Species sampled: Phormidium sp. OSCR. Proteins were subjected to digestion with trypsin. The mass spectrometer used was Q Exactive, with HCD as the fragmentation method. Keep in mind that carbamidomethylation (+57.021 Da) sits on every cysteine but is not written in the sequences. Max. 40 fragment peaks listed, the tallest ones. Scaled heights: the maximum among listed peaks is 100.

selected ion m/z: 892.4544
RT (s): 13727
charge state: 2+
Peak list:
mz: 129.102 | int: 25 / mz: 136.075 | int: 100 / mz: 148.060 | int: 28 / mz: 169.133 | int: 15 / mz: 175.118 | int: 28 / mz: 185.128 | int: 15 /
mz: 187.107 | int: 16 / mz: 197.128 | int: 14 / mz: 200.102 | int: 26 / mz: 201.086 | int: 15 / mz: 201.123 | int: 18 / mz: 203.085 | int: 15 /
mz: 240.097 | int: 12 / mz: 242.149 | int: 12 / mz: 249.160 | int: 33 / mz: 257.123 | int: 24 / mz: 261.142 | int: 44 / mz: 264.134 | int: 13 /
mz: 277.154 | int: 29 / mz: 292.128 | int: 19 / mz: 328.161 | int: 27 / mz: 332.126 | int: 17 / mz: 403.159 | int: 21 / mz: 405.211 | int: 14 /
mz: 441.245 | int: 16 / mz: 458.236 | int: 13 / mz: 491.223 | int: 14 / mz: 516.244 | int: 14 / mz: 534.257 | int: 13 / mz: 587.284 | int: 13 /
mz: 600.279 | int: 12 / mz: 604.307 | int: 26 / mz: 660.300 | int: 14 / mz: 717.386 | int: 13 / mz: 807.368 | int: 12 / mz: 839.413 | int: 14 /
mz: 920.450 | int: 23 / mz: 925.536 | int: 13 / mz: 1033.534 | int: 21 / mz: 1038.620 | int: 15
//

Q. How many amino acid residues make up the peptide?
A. Its length is 15 residues.

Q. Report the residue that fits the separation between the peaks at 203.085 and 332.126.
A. The separation is 129.041, consistent with glutamate (E) at residue mass 129.043.

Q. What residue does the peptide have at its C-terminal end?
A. Glutamate, symbol E.

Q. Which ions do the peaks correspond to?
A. y1 +E at 148.060, y2 +L at 261.142, b2 +MA at 203.085, b3 +E at 332.126, b6 +SLQ at 660.300, b7 +F at 807.368, b8 +L at 920.450, b9 +L at 1033.534, y4-H2O at 534.257, int AQQ at 328.161, int QYL at 405.211, int LAQQ at 441.245, int AQQY at 491.223, imm. Y at 136.075

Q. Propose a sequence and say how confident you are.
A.
1) MAESLQFLLAQQYLE	0.99

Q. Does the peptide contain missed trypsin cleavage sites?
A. It has none.

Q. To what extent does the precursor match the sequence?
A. The calculated m/z is 892.4504, so the error is +4.5 ppm.